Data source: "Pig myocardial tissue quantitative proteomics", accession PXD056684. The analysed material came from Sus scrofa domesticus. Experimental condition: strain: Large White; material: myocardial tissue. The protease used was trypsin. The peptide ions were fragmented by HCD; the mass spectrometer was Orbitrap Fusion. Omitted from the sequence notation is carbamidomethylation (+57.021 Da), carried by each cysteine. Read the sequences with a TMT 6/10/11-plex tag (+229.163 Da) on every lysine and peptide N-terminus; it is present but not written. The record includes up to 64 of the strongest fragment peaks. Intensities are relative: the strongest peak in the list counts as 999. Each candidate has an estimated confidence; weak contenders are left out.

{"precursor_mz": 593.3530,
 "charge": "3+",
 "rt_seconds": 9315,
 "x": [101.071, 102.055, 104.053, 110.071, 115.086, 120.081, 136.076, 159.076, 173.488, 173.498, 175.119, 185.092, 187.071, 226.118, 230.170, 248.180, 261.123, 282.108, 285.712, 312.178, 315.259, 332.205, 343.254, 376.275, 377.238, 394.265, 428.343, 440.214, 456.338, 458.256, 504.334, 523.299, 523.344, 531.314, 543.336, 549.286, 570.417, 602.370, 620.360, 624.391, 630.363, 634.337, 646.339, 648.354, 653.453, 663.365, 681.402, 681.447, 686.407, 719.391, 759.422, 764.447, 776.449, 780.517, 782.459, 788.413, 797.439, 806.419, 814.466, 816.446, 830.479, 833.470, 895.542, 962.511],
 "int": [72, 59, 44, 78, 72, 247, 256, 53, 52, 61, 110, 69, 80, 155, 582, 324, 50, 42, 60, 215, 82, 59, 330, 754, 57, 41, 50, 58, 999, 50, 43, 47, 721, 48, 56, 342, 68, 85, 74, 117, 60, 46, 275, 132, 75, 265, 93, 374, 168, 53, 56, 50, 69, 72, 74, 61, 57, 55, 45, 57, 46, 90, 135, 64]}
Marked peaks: 376.275: y(1)+, 523.344: y(2)+, 624.391: y(3)+, 782.459: y(5)+, 343.254: b(1)+, 456.338: b(2)+, 681.447: b(4)+, 780.517: b(5)+, 895.542: b(6)+, 332.205: y(4)-H2O++, 764.447: y(5)-H2O+, 315.259: a(1)+, 428.343: a(2)+, 653.453: a(4)+, 159.076: int. TG, 226.118: int. PQ, 440.214: int. PQVD, 101.071: imm. Q, 120.081: imm. F, 230.170: whole tag
Assignment: LLPQVDTTGTFK [secure, 99%]
PTMs: only the fixed ones | Molecular formula: C76[13C]8H138N16[15N]2O23 | Monoisotopic mass: 1777.0391 Da | Error: -1.1 ppm | Explained intensity: 55% | Bond coverage: 9 of 11 | Measured neutral mass: 1777.037 Da | Order not fixed by the main ion series: P3-Q4, T8-G9